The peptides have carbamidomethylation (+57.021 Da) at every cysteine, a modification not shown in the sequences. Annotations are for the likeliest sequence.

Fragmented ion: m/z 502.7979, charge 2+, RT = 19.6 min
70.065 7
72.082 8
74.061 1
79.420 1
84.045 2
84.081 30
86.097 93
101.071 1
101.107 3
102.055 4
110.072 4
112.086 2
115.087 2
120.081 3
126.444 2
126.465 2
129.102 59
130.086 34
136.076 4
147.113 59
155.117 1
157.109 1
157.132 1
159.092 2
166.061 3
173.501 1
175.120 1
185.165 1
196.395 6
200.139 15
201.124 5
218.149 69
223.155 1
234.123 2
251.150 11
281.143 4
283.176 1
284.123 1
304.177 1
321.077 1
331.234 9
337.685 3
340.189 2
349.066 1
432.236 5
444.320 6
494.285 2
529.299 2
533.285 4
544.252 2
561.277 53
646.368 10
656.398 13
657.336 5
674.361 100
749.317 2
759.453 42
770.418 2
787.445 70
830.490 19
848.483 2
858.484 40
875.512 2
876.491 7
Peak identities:
ion	m/z
y(1)	147.11
y(2)	218.15
y(3)	331.23
y(4)	444.32
y(7)	848.48
b(2)	304.18
b(3)	432.24
b(4)	561.28
b(4)²⁺	281.14
b(5)	674.36
b(5)²⁺	337.69
b(6)	787.45
b(7)	858.48
y(1)-H2O	129.10
y(1)-NH3	130.09
y(2)-H2O	200.14
y(2)-NH3	201.12
b(4)-NH3	544.25
b(5)-NH3	657.34
b(6)-NH3	770.42
a(4)	533.29
a(5)	646.37
a(6)	759.45
a(7)	830.49
precursor-NH3²⁺	494.29
E-H2O immonium	84.05
K-NH3 immonium	84.08
L/I immonium	86.10
Q immonium	101.07
K immonium	101.11
E immonium	102.06
R-NH3 immonium	112.09
F immonium	120.08
Ranking:
- RFQELIAK, 99%
Modifications: none; Calculated mass: 1003.5815 Da; Share of listed intensity explained: 89%; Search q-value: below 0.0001; Protein: Prefoldin subunit 3 (SMACR_03704, A0A8S9A2M7); Position in protein: 51-58; Taxon: Sordaria macrospora; Residues whose order the peaks leave open: none

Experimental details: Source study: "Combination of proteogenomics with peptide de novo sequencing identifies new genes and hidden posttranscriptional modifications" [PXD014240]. The analysed material came from Sordaria macrospora. The sample: strain: R19027 (wild type); genotype: wild type; genome: PRJNA391581; material: mycelium; time: 7 days; medium: BMM liquid medium; method: trypsin digestion, pH 8. The protease used was trypsin.